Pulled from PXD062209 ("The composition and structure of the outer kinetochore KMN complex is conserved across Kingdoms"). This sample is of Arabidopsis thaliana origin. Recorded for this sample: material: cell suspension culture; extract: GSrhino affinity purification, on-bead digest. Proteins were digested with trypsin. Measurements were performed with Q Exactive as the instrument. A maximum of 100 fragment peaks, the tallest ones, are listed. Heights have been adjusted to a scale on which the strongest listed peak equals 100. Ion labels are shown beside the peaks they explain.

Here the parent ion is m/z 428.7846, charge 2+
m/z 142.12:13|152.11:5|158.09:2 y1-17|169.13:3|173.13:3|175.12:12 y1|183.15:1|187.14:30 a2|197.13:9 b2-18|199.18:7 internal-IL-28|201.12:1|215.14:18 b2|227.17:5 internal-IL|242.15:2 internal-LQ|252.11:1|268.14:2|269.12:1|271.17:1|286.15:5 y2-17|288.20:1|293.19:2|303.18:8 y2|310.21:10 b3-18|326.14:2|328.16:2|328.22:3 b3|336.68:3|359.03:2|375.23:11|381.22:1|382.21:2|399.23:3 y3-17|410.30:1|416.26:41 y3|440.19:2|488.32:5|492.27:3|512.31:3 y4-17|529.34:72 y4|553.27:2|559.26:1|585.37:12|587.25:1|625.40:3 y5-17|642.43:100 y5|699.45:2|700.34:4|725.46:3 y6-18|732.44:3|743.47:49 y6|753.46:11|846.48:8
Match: LTILLQR
Confidence: 99%
Close rivals: none
Mods: none | Theoretical neutral mass: 855.5542 Da | Error: +0.5 ppm | Matched intensity: 77% | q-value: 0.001 | Source protein: Embryo defective 3006 (C24_LOCUS18550, A0A5S9XTX8) | Position in protein: 125-131 | Precursor neutral mass: 855.555 Da | Stretches of unproven order: none